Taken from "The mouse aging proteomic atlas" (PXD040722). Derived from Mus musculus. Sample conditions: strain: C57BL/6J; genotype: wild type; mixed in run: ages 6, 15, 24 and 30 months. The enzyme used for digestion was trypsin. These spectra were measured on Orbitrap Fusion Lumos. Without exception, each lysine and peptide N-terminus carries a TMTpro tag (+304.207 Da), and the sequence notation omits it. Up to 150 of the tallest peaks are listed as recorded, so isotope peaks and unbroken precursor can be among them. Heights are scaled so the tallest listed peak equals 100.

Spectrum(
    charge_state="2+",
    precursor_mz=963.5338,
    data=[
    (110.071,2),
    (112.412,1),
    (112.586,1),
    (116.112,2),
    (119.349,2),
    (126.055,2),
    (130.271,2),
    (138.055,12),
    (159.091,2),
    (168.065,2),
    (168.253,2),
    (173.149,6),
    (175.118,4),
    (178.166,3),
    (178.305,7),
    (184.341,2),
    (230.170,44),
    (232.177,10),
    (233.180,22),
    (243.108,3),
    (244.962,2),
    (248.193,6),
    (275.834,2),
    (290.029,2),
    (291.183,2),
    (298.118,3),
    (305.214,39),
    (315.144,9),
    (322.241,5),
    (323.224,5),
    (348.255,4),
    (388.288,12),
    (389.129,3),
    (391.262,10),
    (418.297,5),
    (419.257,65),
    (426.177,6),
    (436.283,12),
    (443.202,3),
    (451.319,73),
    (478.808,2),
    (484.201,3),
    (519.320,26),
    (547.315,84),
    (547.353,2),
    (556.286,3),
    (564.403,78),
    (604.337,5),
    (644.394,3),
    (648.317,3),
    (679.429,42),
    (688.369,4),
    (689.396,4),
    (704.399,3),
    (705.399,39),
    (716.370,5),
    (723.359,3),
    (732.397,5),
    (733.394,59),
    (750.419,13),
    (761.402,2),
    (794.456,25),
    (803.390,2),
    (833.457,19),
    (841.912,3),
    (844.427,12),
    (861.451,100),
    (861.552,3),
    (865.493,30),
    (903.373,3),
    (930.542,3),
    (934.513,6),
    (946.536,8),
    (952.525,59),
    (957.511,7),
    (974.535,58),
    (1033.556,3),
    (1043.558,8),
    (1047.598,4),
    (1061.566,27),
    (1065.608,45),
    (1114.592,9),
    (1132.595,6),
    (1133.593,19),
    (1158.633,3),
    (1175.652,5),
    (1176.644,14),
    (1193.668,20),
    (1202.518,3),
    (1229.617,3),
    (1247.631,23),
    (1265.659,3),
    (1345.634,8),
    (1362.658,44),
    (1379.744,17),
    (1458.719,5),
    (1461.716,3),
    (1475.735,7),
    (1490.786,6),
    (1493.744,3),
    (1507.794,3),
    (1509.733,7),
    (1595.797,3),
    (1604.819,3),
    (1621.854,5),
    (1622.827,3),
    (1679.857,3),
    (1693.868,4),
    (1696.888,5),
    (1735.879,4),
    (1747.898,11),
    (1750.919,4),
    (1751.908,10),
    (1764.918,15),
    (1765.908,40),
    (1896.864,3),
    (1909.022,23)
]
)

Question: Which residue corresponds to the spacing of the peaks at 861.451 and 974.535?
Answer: A gap of 113.084 fits leucine or isoleucine (L/I), residue mass 113.084.

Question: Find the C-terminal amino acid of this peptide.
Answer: Residue: lysine (K).

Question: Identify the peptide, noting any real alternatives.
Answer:
1. NQWQLSADDLK (99%)

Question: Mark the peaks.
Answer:
* 159.091 = imm W
* 305.214 = whole tag
* 315.144 = internal-QW
* 389.129 = internal-SADD
* 391.262 = a1
* 419.257 = b1
* 443.202 = internal-QWQ
* 451.319 = y1
* 519.320 = a2
* 547.315 = b2
* 556.286 = internal-QWQL
* 564.403 = y2
* 679.429 = y3
* 705.399 = a3
* 716.370 = b3-NH3
* 733.394 = b3
* 794.456 = y4
* 833.457 = a4
* 844.427 = b4-NH3
* 861.451 = b4
* 865.493 = y5
* 934.513 = y6-H2O
* 946.536 = a5
* 952.525 = y6
* 957.511 = b5-NH3
* 974.535 = b5
* 1043.558 = b6-H2O
* 1047.598 = y7-H2O
* 1061.566 = b6
* 1065.608 = y7
* 1114.592 = b7-H2O
* 1132.595 = b7
* 1175.652 = y8-H2O
* 1176.644 = y8-NH3
* 1193.668 = y8
* 1229.617 = b8-H2O
* 1247.631 = b8
* 1345.634 = b9-NH3
* 1362.658 = b9
* 1379.744 = y9
* 1458.719 = b10-NH3
* 1475.735 = b10
* 1490.786 = y10-NH3
* 1507.794 = y10